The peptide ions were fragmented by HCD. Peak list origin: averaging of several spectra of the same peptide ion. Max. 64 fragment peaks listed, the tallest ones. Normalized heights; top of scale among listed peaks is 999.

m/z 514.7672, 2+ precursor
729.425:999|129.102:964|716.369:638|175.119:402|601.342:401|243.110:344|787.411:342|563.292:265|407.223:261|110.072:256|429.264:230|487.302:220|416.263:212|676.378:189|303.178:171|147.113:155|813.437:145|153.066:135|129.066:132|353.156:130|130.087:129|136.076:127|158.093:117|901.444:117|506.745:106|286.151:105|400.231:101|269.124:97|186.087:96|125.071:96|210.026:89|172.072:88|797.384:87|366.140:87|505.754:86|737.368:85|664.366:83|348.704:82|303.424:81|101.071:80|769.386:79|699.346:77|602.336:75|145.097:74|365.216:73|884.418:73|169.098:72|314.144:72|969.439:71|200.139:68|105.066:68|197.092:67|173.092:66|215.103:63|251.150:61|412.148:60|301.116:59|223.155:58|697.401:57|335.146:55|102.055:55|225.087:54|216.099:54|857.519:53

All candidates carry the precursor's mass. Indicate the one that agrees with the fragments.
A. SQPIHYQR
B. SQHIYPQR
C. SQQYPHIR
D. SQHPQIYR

B, sequence SQHIYPQR.

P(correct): 99%
Ions assigned: y1 (175.119), y2 (303.178), y3 (400.231), y4 (563.292), y5 (676.378), y6 (813.437), y6(2+) (407.223), b2 (216.099), b3 (353.156), y1-17 (158.093), y2-17 (286.151), b3-18 (335.146), imm Q (101.071), imm H (110.072), imm Y (136.076)